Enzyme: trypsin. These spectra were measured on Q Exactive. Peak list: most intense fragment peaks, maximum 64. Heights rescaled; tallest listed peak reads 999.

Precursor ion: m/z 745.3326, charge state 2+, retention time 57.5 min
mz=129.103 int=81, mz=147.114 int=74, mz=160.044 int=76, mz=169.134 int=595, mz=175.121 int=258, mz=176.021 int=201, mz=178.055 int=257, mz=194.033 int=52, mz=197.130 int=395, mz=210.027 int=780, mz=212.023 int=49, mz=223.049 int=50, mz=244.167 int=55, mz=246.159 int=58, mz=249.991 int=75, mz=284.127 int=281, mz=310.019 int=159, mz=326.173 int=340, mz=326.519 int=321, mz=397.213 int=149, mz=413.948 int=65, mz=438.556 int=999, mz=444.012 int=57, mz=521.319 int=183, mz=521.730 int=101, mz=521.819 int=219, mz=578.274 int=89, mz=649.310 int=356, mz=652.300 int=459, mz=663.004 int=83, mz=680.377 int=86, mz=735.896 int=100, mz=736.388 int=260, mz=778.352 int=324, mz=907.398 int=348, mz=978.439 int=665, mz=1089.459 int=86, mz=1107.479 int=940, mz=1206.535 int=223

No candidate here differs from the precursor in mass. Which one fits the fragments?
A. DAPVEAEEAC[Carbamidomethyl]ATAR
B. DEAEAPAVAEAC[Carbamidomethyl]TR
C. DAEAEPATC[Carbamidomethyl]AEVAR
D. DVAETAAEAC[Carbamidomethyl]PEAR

Chosen: A (DAPVEAEEAC[Carbamidomethyl]ATAR). For the b and y ions, the match counts are 11 for A, 1 for B, 3 for C and 2 for D.

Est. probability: 99%
Fragment assignments:
mz,ion
169.134,int(PV-CO)
175.121,y1
197.130,int(PV)
246.159,y2
284.127,b3
326.173,int(PVE)
397.213,int(APVE)
578.274,y5
649.310,y6
652.300,y12^2+
778.352,y7
907.398,y8
978.439,y9
1089.459,y10-H2O
1107.479,y10
1206.535,y11